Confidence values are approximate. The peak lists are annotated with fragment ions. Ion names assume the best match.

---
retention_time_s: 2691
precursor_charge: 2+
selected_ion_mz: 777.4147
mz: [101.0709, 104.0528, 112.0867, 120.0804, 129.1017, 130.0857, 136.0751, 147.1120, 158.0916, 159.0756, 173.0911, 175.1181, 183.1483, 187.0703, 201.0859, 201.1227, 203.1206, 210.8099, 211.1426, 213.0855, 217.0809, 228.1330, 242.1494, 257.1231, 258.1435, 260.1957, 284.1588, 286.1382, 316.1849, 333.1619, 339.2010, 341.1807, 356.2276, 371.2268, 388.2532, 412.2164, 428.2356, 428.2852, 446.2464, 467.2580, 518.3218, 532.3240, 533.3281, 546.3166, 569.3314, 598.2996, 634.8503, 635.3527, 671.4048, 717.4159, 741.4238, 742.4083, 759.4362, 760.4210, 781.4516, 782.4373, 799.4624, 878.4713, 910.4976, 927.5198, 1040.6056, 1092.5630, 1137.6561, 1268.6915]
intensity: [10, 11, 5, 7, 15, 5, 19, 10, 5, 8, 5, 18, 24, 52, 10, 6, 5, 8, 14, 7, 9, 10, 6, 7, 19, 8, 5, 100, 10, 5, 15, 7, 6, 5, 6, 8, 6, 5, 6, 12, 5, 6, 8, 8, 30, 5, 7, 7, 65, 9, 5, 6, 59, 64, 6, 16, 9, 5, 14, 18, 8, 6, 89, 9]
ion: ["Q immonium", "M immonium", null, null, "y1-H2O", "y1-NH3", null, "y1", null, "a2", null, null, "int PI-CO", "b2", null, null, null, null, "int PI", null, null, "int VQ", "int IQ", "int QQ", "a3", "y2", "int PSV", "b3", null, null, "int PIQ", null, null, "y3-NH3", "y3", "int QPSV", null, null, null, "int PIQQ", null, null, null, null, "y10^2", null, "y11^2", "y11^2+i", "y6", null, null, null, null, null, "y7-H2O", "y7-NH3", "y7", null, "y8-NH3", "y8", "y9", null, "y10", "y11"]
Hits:
- GEVMPIQQPSVQIK (0.90)
Mods: none
Formula: C68H116N18O21S
Mass error: -8.7 ppm
Intensity explained: 65%
Cleavages seen: 10 of 13
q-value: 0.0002
Termini: one end was not made by the enzyme
Order not shown by the fragments: G1-E2, P9-V11

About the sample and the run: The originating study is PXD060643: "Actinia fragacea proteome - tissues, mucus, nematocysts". Organism: Actinia fragacea. Recorded for this sample: extract: SDT buffer protein extract, trypsin digest. Enzyme: trypsin. The experiment used Q Exactive HF as its mass spectrometer.